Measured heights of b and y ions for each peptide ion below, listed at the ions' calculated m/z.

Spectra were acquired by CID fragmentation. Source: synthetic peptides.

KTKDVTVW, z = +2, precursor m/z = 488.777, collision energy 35
205.0972|51 "y1"
230.1499|2 "b2"
304.1656|13 "y2"
358.2449|2 "b3"
386.7318|21 "b7 2+"
405.2133|5 "y3"
473.2718|7 "b4"
504.2816|4 "y4"
572.3402|17 "b5"
673.3879|14 "b6"
747.4036|4 "y6"
772.4564|100 "b7"
848.4512|19 "y7"

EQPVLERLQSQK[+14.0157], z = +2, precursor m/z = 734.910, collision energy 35
258.1085|4 "b2"
289.1870|2 "y2"
376.2191|7 "y3"
387.2350|2 "y6 2+"
454.2296|2 "b4"
504.2776|5 "y4"
508.2984|2 "y8 2+"
557.8326|2 "y9 2+"
567.3137|2 "b5"
590.8196|1 "b10 2+"
606.3589|100 "y10 2+"
617.3617|7 "y5"
654.8489|3 "b11 2+"
670.3882|48 "y11 2+"
696.3563|4 "b6"
773.4628|14 "y6"
852.4574|4 "b7"
902.5054|5 "y7"
965.5414|4 "b8"
1015.5895|12 "y8"
1093.6000|7 "b9"
1114.6578|2 "y9"
1180.6321|3 "b10"
1211.7107|27 "y10"
1308.6907|12 "b11"

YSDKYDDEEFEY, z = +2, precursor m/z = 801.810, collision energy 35
311.1237|4 "y2"
366.1296|2 "b3"
458.1922|8 "y3"
494.2245|7 "b4"
573.2171|3 "b9 2+"
587.2347|4 "y4"
646.7513|20 "b10 2+"
657.2878|6 "b5"
711.2726|100 "b11 2+"
716.2773|3 "y5"
772.3148|12 "b6"
831.3043|2 "y6"
887.3417|10 "b7"
946.3312|2 "y7"
1016.3843|16 "b8"
1109.3945|4 "y8"
1145.4269|32 "b9"
1292.4954|32 "b10"
1352.5165|3 "y10"
1421.5380|13 "b11"

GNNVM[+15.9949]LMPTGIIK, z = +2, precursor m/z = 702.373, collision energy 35
260.1969|5 "y2"
286.1146|3 "b3"
385.1830|9 "b4"
430.3024|3 "y4"
510.2850|2 "y9 2+"
531.3501|1 "y5"
532.2184|8 "b5"
559.8192|6 "y10 2+"
616.8407|11 "y11 2+"
628.4028|100 "y6"
645.3025|13 "b6"
673.8622|1 "y12 2+"
759.4433|66 "y7"
776.3430|30 "b7"
872.5274|28 "y8"
873.3958|7 "b8"
974.4434|2 "b9"
1019.5628|59 "y9"
1118.6312|9 "y10"
1144.5490|9 "b11"
1257.6329|7 "b12"

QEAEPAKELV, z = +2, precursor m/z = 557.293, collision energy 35
231.1703|5 "y2"
258.1085|5 "b2"
328.7025|5 "y6 2+"
329.1456|5 "b3"
360.2129|2 "y3"
442.2114|8 "b8 2+"
458.1881|25 "b4"
488.3079|5 "y4"
498.7535|45 "b9 2+"
626.2780|5 "b6"
656.3978|100 "y6"
754.3730|2 "b7"
785.4404|12 "y7"
856.4775|15 "y8"
883.4156|5 "b8"
996.4996|5 "b9"

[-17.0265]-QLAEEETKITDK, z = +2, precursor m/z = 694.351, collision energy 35
225.1234|1 "b2"
262.1397|23 "y2"
296.1605|16 "b3"
353.2107|4 "y6 2+"
363.1874|67 "y3"
417.7320|1 "y7 2+"
425.2031|18 "b4"
476.2715|59 "y4"
482.2533|32 "y8 2+"
546.7746|22 "y9 2+"
554.2457|13 "b5"
563.7850|2 "b10 2+"
582.2932|46 "y10 2+"
604.3665|36 "y5"
638.8352|2 "y11 2+"
683.2883|6 "b6"
705.4141|70 "y6"
784.3359|27 "b7"
834.4567|98 "y7"
912.4309|6 "b8"
963.4993|100 "y8"
1025.5150|55 "b9"
1092.5419|15 "y9"
1126.5626|17 "b10"
1163.5790|4 "y10"
1241.5896|62 "b11"

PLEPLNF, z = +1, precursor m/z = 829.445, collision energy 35
280.1292|10 "y2"
340.1867|10 "b3"
393.2133|2 "y3"
437.2395|8 "b4"
490.2660|100 "y4"
550.3235|18 "b5"
619.3086|20 "y5"
664.3665|44 "b6"

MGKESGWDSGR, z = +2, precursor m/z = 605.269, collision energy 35
175.1190|2 "y1"
232.1404|2 "y2"
317.1642|10 "b3"
319.1725|50 "y3"
434.1994|19 "y4"
446.2068|44 "b4"
447.1910|9 "y8 2+"
511.2385|50 "y9 2+"
518.2136|1 "b10 2+"
533.2388|14 "b5"
539.7493|58 "y10 2+"
590.2603|9 "b6"
620.2787|13 "y5"
677.3002|38 "y6"
764.3322|100 "y7"
776.3396|9 "b7"
891.3665|38 "b8"
893.3748|78 "y8"
978.3986|2 "b9"
1021.4697|2 "y9"
1035.4200|5 "b10"
1078.4912|8 "y10"

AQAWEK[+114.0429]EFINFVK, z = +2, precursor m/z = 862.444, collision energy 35
246.1812|2 "y2"
271.1401|10 "b3"
393.2496|15 "y3"
457.2194|9 "b4"
507.2926|56 "y4"
569.8164|5 "y8 2+"
586.2620|12 "b5"
609.3011|1 "b9 2+"
620.3766|25 "y5"
634.3377|7 "y9 2+"
666.3226|2 "b10 2+"
727.3774|68 "y10 2+"
739.8568|9 "b11 2+"
762.8959|100 "y11 2+"
767.4450|48 "y6"
789.3910|5 "b12 2+"
826.9252|3 "y12 2+"
828.3999|24 "b6"
896.4876|49 "y7"
957.4424|16 "b7"
1104.5109|13 "b8"
1138.6255|56 "y8"
1217.5950|37 "b9"
1267.6681|59 "y9"
1331.6378|8 "b10"
1453.7474|29 "y10"
1478.7063|8 "b11"
1524.7845|21 "y11"
1577.7747|15 "b12"

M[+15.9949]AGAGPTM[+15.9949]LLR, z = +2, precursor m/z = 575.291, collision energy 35
175.1190|3 "y1"
219.0798|21 "b2"
276.1013|19 "b3"
288.2030|6 "y2"
347.1384|26 "b4"
373.7151|3 "y6 2+"
401.2871|7 "y3"
402.2258|6 "y7 2+"
404.1598|13 "b5"
437.7444|1 "y8 2+"
466.2551|14 "y9 2+"
501.7737|2 "y10 2+"
548.3225|6 "y4"
649.3702|1 "y5"
746.4229|44 "y6"
749.2957|4 "b8"
803.4444|100 "y7"
862.3798|3 "b9"
874.4815|24 "y8"
931.5030|44 "y9"
975.4638|11 "b10"
1002.5401|4 "y10"

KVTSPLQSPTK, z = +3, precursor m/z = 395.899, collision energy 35
147.1128|2 "y1"
216.6263|5 "y4 2+"
228.1707|2 "b2"
248.1605|10 "y2"
257.1552|39 "b5 2+"
280.6556|16 "y5 2+"
313.6972|47 "b6 2+"
329.2183|4 "b3"
345.2133|10 "y3"
377.7265|42 "b7 2+"
385.7240|12 "y7 2+"
416.2504|13 "b4"
421.2425|6 "b8 2+"
429.2400|2 "y8 2+"
432.2453|54 "y4"
479.7638|8 "y9 2+"
513.3031|72 "b5"
520.2928|5 "b10 2+"
529.2980|2 "y10 2+"
560.3038|100 "y5"
626.3872|19 "b6"
673.3879|2 "y6"
754.4457|2 "b7"